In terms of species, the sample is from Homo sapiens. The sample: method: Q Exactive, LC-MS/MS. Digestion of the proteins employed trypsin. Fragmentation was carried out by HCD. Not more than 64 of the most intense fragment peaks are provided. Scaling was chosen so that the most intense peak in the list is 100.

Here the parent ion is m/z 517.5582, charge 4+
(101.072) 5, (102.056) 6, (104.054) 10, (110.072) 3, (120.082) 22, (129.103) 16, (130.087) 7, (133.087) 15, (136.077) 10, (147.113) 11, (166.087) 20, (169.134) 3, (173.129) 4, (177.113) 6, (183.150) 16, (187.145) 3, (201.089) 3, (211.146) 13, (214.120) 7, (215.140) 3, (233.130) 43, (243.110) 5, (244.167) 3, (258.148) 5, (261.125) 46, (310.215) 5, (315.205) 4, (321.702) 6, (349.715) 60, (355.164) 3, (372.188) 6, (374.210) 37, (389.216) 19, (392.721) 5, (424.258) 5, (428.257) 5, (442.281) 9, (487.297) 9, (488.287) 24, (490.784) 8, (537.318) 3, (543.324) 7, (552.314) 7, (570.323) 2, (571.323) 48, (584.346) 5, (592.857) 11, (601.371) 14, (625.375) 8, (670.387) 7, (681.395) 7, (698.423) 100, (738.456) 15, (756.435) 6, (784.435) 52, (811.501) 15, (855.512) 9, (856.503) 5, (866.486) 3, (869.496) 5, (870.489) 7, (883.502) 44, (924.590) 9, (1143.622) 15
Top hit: TRIAEVGGVPYLLPLVNQK
Confidence in the match: high
Next best: none
PTMs: none | Theoretical neutral mass: 2066.1888 Da | Explained intensity: 83% | Backbone bonds with an ion: 13 of 18 | Species: Homo sapiens
Matched peaks:
147.113	y1
389.216	y3
488.287	y4
601.371	y5
698.423	y6
349.715	y6++
811.501	y7
924.590	y8
592.857	y10++
442.281	b4
571.323	b5
670.387	b6
784.435	b8
392.721	b8++
883.502	b9
490.784	b10++
1143.622	b11
129.103	y1-H2O
130.087	y1-NH3
258.148	y2-NH3
372.188	y3-NH3
584.346	y5-NH3
681.395	y6-NH3
866.486	b9-NH3
543.324	a5
756.435	a8
855.512	a9
183.150	int. LP-CO
201.089	int. AE
211.146	int. LP
214.120	int. VN
233.130	int. PY-CO
243.110	int. NQ
261.125	int. PY
310.215	int. PLV
374.210	int. PYL
424.258	int. PLVN
487.297	int. PYLL
552.314	int. PLVNQ
101.072	Q immonium
102.056	E immonium
136.077	Y immonium